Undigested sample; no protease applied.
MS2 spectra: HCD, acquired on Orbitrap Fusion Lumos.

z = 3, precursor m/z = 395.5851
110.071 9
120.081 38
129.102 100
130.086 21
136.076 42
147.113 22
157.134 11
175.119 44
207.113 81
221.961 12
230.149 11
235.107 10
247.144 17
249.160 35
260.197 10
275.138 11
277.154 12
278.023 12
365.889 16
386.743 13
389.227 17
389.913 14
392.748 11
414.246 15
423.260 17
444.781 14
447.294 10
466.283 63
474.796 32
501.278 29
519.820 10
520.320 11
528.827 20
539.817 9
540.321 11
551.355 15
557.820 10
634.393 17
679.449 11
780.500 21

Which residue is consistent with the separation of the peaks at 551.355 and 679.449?
The interval measures 128.094 and matches lysine (K), residue mass 128.095.

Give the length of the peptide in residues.
9 residues long.

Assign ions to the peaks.
129.10 -> y(1)-H2O | 130.09 -> y(1)-NH3 | 136.08 -> immonium Y | 147.11 -> y(1) | 260.20 -> y(2) | 275.14 -> b(2)-NH3 | 389.91 -> precursor-NH3+++ | 423.26 -> y(3) | 447.29 -> y(7)++ | 519.82 -> b(8)++ | 520.32 -> b(8)++ isotope | 528.83 -> y(8)++ | 551.36 -> y(4) | 634.39 -> b(5) | 679.45 -> y(5) | 780.50 -> y(6)

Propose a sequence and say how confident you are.
KYLTKKYLK - 99%

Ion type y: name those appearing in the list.
y1, y2, y3, y4, y5, y6, y7 and y8.

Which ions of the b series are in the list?
b5 and b8.